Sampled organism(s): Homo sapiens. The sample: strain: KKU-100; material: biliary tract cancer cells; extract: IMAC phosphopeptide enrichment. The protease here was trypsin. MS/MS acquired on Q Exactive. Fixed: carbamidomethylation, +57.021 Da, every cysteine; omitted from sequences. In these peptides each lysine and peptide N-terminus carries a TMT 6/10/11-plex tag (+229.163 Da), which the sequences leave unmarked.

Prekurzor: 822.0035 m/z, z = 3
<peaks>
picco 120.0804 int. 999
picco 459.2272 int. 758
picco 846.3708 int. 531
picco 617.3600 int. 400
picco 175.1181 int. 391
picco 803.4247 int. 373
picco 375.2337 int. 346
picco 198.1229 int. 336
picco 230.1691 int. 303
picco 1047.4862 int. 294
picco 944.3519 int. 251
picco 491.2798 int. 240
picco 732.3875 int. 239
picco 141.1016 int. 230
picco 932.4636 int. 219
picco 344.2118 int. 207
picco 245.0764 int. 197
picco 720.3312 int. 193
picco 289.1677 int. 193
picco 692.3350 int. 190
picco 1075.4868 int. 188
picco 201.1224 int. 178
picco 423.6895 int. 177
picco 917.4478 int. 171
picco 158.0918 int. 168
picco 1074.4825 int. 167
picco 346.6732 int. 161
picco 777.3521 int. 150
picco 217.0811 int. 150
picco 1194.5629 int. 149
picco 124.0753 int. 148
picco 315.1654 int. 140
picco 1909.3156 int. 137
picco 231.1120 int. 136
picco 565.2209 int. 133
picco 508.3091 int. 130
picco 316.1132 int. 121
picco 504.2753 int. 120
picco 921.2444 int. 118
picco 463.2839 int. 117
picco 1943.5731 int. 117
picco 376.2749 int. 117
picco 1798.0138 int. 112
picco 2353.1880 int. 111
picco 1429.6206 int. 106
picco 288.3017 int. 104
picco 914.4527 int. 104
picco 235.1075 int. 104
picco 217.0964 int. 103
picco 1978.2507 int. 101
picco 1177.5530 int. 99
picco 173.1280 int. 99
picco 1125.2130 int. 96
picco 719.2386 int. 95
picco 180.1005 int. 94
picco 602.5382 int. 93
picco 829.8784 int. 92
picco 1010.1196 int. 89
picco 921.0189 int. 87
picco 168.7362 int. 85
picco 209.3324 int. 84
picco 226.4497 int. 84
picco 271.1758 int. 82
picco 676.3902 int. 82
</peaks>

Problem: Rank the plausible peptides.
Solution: NFS[Phospho]CGS[Phospho]VEFDEADLESLR (99%)

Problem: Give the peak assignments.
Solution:
120.0804,F immonium
158.0918,y1-NH3
173.1280,int SL-CO
175.1181,y1
201.1224,int SL
217.0811,int ES
230.1691,whole tag
245.0764,int DE
271.1758,y2-NH3
316.1132,int DEA
344.2118,b1
375.2337,y3
463.2839,a2
491.2798,b2
504.2753,y4
617.3600,y5
720.3312,b4-H3PO4
732.3875,y6
777.3521,b5-H3PO4
803.4247,y7
914.4527,y8-H2O
932.4636,y8
944.3519,b6-H3PO4
1047.4862,y9
1194.5629,y10